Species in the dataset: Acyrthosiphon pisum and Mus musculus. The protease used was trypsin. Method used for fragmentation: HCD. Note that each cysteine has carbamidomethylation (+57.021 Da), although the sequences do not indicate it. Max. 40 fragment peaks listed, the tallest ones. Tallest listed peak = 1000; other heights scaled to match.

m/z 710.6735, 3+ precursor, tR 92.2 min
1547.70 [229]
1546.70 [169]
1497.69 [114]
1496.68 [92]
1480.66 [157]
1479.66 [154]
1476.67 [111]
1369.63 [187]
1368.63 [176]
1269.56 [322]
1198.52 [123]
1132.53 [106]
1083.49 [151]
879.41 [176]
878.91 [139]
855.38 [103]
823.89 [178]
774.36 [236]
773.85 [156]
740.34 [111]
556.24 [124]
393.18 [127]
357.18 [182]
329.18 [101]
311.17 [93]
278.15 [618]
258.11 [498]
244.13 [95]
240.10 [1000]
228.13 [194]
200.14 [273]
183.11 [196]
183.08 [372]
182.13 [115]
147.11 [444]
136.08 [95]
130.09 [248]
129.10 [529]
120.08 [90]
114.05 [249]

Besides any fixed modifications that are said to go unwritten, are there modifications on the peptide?
The answer is yes: acetylation on the N-terminus.

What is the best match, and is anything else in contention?
1) [+42.0106]-ASGVQVADEVCRIFYDMK | 99%

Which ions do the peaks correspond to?
114.05 → b1
120.08 → immonium F
129.10 → y1-H2O
130.09 → y1-NH3
136.08 → immonium Y
147.11 → y1
183.08 → b2-H2O
200.14 → int VQ-CO
228.13 → int VQ
240.10 → b3-H2O
244.13 → int SGV
258.11 → b3
278.15 → y2
329.18 → a4
357.18 → b4
393.18 → y3
556.24 → y4
773.85 → y12 2+
774.36 → y12 2+ iso1
878.91 → y14-NH3 2+
879.41 → y14-NH3 2+ iso1
1132.53 → y8
1546.70 → y12
1547.70 → y12 iso1